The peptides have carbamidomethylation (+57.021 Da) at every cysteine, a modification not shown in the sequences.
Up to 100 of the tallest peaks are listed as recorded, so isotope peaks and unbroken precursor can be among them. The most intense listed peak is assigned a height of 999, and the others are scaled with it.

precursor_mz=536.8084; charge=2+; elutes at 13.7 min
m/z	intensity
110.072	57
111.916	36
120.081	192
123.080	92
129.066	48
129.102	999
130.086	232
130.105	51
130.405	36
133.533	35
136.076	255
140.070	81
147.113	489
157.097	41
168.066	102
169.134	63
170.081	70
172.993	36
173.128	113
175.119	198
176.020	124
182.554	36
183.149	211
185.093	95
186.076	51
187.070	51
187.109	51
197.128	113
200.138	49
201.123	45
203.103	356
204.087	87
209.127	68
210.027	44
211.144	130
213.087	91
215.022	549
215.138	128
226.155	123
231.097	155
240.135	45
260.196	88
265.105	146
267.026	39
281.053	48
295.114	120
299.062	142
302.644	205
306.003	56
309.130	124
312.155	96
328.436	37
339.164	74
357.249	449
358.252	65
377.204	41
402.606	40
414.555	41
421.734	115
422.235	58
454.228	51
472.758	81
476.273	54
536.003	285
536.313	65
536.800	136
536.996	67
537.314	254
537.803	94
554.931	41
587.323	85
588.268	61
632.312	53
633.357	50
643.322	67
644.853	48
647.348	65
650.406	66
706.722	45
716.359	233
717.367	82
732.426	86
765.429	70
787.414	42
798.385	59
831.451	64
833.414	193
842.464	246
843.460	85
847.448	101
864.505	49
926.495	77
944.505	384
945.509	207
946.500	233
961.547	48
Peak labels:
120.081 Imm-F
129.102 y1-H2O
130.086 y1-NH3
130.105 y1-H2O 13C
147.113 y1
209.127 b2-NH3
226.155 b2
260.196 y2
312.155 int. PDV
357.249 y3
358.252 y3 13C
472.758 y8²⁺
536.800 precursor²⁺
587.323 b5
588.268 int. PDVFE
633.357 y5
716.359 b6
717.367 b6 13C
732.426 y6
847.448 y7
926.495 b8
944.505 y8
945.509 y8 13C
ID: KPDVFEPLK 0.99
Theoretical neutral mass: 1071.5964 Da | Precursor error: +5.4 ppm | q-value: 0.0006 | Source protein: Carbonic anhydrase (LOC100834303, A0A0Q3GCH7) | Taxon: Brachypodium distachyon | Precursor neutral mass: 1071.602 Da | Order not fixed by the main ion series: none

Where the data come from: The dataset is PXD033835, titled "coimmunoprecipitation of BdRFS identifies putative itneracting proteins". The sample material stems from Brachypodium distachyon. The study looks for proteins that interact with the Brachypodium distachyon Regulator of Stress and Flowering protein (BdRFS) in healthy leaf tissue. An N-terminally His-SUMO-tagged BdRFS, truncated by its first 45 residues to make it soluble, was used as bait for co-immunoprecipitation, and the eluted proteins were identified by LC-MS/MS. Sample conditions: material: leaf; health: healthy; extract: co-immunoprecipitation eluate, in-gel trypsin digest. Digestion of the proteins employed trypsin. Instrument: Q Exactive HF; fragmentation: HCD.